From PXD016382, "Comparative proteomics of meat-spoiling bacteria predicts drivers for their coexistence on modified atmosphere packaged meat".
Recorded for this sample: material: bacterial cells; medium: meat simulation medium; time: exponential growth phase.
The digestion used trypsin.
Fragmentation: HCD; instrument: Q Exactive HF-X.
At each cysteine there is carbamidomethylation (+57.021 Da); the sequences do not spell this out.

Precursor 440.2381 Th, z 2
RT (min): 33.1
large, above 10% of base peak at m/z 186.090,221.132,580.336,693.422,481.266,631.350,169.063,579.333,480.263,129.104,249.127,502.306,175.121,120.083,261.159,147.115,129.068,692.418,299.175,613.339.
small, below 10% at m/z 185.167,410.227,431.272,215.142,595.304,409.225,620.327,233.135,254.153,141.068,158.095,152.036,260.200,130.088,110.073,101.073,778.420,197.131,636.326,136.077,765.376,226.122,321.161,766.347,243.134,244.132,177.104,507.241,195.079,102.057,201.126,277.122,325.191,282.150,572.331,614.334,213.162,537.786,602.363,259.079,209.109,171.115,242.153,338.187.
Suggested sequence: TFEAGLNK
Reliability: 0.99
Monoisotopic mass: 878.4498 Da | Matched intensity: 30% | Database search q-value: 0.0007 | Source protein: Penicillin-binding transpeptidase domain-containing protein (RAK27_00965, A0AAW9JLF4) | Protein positions: 496-503
Fragment matches: 102.057 imm. E, 120.083 imm. F, 129.104 y1-18, 130.088 y1-17, 147.115 y1, 221.132 a2, 242.153 int. AGL, 244.132 y2-17, 249.127 b2, 261.159 y2, 502.306 y5, 613.339 y6-18, 631.350 y6, 778.420 y7